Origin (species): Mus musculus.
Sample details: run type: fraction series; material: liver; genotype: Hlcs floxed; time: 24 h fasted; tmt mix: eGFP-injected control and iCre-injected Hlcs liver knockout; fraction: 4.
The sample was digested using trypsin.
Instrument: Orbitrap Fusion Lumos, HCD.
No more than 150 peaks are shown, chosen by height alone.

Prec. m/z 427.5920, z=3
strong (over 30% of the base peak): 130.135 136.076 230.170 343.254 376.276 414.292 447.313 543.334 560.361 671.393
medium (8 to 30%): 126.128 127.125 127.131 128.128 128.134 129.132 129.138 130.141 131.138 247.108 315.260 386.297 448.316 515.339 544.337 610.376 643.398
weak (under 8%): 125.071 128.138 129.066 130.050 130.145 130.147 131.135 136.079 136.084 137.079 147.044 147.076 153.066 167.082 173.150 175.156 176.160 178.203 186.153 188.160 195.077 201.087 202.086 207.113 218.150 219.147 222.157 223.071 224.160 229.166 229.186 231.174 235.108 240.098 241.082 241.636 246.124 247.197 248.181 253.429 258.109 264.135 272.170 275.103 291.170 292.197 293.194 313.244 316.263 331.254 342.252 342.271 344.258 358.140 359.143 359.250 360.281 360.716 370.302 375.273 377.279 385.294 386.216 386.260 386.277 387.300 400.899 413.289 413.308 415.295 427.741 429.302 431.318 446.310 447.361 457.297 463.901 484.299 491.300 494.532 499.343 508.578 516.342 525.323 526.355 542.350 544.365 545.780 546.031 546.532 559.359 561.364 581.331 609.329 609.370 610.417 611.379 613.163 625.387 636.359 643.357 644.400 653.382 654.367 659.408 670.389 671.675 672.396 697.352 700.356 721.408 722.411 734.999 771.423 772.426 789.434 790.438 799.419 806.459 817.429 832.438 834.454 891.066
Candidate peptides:
* [+229.1629]-LAEQYAK[+229.1629] (confidence 99%)
Error: -0.0 ppm
Backbone bonds with an ion: 6 of 6
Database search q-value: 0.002
Protein match: Ornithine transcarbamylase, mitochondrial (Otc, P11725)
Taxon: Mus musculus
Measured neutral mass: 1279.754 Da
Residues the ladder does not order: none
Fragment ions: 376.276: y1 +K[+229.1629], 447.313: y2 +A, 224.160: y2(2+), 610.376: y3 +Y, 343.254: b1 +[+229.1629]-L, 414.292: b2 +A, 543.334: b3 +E, 671.393: b4 +Q, 834.454: b5 +Y, 359.250: y1-NH3, 429.302: y2-H2O, 721.408: y4-NH3, 525.323: b3-H2O, 653.382: b4-H2O, 654.367: b4-NH3, 817.429: b5-NH3, 315.260: a1, 386.297: a2, 515.339: a3, 643.398: a4, 806.459: a5, 201.087: int. AE, 207.113: int. YA-CO, 235.108: int. YA, 240.098: int. EQ-H2O, 258.109: int. EQ, 136.076: immonium Y, 230.170: tag ion, 126.128: reporter, 127.125: reporter, 127.131: reporter, 128.128: reporter, 128.134: reporter, 128.138: reporter, 129.132: reporter, 129.138: reporter, 130.135: reporter, 130.141: reporter, 130.145: reporter, 130.147: reporter, 131.135: reporter, 131.138: reporter, 137.079: immonium Y M+1, 231.174: tag ion M+1, 316.263: a1 M+1, 344.258: b1 M+1, 377.279: y1 M+1, 387.300: a2 M+1, 415.295: b2 M+1, 448.316: y2 M+1, 516.342: a3 M+1, 544.337: b3 M+1, 611.379: y3 M+1, 644.400: a4 M+1, 672.396: b4 M+1, 722.411: y4-NH3 M+1